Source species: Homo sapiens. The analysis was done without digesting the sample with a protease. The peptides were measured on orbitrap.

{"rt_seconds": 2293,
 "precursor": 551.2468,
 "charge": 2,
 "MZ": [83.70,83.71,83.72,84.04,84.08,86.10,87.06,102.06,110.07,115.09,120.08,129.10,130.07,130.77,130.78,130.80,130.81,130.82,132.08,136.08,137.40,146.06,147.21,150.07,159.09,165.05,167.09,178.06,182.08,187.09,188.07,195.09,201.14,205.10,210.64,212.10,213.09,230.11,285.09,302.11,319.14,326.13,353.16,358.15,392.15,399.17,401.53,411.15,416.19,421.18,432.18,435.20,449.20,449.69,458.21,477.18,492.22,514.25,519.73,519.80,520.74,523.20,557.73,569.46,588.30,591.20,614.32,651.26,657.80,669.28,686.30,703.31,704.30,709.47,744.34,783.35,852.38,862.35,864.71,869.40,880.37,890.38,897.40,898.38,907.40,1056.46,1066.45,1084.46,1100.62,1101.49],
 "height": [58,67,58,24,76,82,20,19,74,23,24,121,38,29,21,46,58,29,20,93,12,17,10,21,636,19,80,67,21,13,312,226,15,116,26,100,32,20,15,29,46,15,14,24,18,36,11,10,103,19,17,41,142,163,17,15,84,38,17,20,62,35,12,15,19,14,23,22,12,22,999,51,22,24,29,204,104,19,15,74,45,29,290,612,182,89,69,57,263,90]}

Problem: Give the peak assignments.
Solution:
- 205.10: y1
- 319.14: y2
- 416.19: y3
- 744.34: y6
- 907.40: y7
- 195.09: b2
- 358.15: b3
- 514.25: b4
- 686.30: b6
- 783.35: b7
- 897.40: b8
- 449.20: b8++
- 187.09: y1-H2O
- 302.11: y2-NH3
- 399.17: y3-NH3
- 890.38: y7-NH3
- 669.28: b6-NH3
- 880.37: b8-NH3
- 167.09: a2
- 869.40: a8
- 212.10: internal-PN
- 213.09: internal-DP
- 492.22: internal-YRGD
- 87.06: imm N
- 110.07: imm H
- 136.08: imm Y
- 159.09: imm W

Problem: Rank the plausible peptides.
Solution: GHYRGDPNW, 99%

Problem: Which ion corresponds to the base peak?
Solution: The peak at m/z 686.30 comes from b6, that is, the first 6 residues (GHYRGD), charge 1+.

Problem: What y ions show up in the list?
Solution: y1, y2, y3, y6 and y7.

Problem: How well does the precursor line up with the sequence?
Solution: The error is +0.2 ppm, given a calculated m/z of 551.2467.

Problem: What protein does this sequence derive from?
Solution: Transgelin (TAGLN, Q01995), residues 143 to 151.